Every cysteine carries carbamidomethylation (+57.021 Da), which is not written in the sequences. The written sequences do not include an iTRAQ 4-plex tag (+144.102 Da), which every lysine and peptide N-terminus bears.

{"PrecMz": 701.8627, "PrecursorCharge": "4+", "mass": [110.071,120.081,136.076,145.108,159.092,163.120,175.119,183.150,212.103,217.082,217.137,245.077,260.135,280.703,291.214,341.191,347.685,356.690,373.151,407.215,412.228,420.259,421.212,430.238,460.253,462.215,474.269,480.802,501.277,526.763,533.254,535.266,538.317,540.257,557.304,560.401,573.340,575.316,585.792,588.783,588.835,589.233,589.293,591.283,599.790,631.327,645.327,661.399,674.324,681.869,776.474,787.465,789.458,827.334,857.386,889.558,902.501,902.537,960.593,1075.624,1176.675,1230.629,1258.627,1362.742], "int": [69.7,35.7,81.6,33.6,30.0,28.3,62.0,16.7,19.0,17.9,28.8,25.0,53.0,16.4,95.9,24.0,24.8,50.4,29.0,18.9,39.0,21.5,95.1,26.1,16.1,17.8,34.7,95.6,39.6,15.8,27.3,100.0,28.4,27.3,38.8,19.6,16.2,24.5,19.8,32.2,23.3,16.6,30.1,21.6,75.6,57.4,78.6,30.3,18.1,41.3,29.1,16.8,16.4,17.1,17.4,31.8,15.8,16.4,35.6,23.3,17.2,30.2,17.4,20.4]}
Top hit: SEITHELDEMIGETN(deam)ALTDIKR
Reliability: high, 99%
Monoisotopic mass: 2803.4153 Da; Precursor error: +2.3 ppm; Intensity explained: 47%; Bonds covered: 14 of 21; Species: Mus musculus; Neutral mass: 2803.422 Da; Order not shown by the fragments: S1-I3, L7-D8, M10-I11, G12-E13, T18-D19, I20-K21
Matched peaks: imm. H 110.071 | cleaved tag 145.108 | y(1) 175.119 | internal TN(deam) 217.082 | internal DE 245.077 | y(3)^2 280.703 | b(5)-H2O^2 347.685 | b(5)^2 356.690 | b(6)^2 421.212 | b(3) 474.269 | y(7)^2 480.802 | b(8)^2 535.266 | y(8)^2 538.317 | b(4)-H2O 557.304 | y(3) 560.401 | b(4) 575.316 | y(9)^2 588.835 | b(9)^2 599.790 | y(11)^2 681.869 | y(5) 776.474 | y(6) 889.558 | y(7) 960.593 | y(8) 1075.624 | y(9) 1176.675 | y(11) 1362.742

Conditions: Species: Mus musculus. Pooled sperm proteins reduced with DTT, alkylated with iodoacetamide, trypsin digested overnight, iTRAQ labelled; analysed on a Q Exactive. The sample: material: sperm; itraq mix: Cmtm4 knockout and wild type. Protease: trypsin. Tandem mass spectra were obtained on Q Exactive.